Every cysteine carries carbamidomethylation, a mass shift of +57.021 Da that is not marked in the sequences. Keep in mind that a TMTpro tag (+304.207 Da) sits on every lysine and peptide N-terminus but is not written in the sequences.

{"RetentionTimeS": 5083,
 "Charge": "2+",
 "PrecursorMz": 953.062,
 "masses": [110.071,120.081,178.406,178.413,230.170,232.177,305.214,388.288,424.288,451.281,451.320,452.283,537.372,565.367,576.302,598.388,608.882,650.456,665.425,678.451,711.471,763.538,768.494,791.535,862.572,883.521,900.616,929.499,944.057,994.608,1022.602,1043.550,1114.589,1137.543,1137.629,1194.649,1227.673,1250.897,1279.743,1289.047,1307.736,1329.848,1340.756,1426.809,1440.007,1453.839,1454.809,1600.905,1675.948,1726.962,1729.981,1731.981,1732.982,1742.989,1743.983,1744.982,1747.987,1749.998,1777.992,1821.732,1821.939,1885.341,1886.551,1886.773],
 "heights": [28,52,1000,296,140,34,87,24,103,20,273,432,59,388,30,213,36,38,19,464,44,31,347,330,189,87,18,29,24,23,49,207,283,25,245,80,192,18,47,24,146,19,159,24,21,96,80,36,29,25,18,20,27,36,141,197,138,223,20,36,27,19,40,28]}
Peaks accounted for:
451.32 → y1+
598.39 → y2+
711.47 → y3+
768.49 → y4+
883.52 → y5+
1043.55 → y6+
1114.59 → y7+
1227.67 → y8+
1340.76 → y9+
1453.84 → y10+
452.28 → b1+
565.37 → b2+
678.45 → b3+
791.54 → b4+
862.57 → b5+
1022.60 → b6+
1137.63 → b7+
1194.65 → b8+
1307.74 → b9+
1454.81 → b10+
424.29 → a1+
537.37 → a2+
650.46 → a3+
763.54 → a4+
994.61 → a6+
1279.74 → a9+
1426.81 → a10+
944.06 → p-H2O++
120.08 → imm F
305.21 → intact tag
Best hit: FILLACDGLFK 99%
Modifications: only the fixed ones; Chemical formula: C78[13C]14H147N15[15N]4O21S; Monoisotopic mass: 1904.1091 Da; Cleavages seen: 10 of 10; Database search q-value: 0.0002; From protein: Integrin-linked kinase-associated serine/threonine phosphatase 2C (ILKAP, Q9H0C8); Protein positions: 320-330; Precursor neutral mass: 1904.109 Da

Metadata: Sample origin: Homo sapiens. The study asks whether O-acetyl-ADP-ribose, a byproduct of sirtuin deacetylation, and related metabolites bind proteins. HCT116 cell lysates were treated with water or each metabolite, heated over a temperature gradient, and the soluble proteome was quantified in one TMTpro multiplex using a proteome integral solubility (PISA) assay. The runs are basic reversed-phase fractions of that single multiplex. The sample: strain: HCT116; material: cell lysate; extract: soluble fraction after 48-58 °C heat gradient; multiplexed treatments: water control, O-acetyl-ADP-ribose, ADP-ribose, nicotinamide, NAD, AMP (1 mM each). Digestion: trypsin. Spectra were acquired by HCD fragmentation; the instrument was Orbitrap Fusion Lumos.